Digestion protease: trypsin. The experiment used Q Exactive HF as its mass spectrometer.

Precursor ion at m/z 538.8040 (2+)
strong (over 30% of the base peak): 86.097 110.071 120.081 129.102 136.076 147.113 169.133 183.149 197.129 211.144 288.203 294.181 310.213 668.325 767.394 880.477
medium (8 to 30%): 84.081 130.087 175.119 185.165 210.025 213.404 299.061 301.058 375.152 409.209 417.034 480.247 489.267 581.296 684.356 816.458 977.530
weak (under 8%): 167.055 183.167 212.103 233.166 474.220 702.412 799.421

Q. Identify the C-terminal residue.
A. That is lysine (K).

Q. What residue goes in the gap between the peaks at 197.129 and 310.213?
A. The observed gap, 113.084, agrees with the residue mass of leucine or isoleucine (L/I), 113.084.

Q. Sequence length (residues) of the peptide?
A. Peptide length = 10 residues.

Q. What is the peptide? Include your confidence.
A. VPLVSTADFK, probability 99%

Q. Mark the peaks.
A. immonium K-NH3 (84.081); immonium L/I (86.097); immonium F (120.081); y1-H2O (129.102); y1-NH3 (130.087); y1 (147.113); a2 (169.133); int(PL-CO) (183.149); b2 (197.129); int(PL) (211.144); y2 (294.181); b3 (310.213); int(STAD) (375.152); y3 (409.209); y4 (480.247); y9^2+ (489.267); y5 (581.296); y6 (668.325); y7 (767.394); y8 (880.477); y9 (977.530)

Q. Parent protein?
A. beta-N-acetylhexosaminidase (DPMN_001001, A0A9D4MGY9), residues 394 to 403.

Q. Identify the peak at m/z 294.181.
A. Ion y2 is the peak at m/z 294.181: the last 2 residues (FK), charge 1+.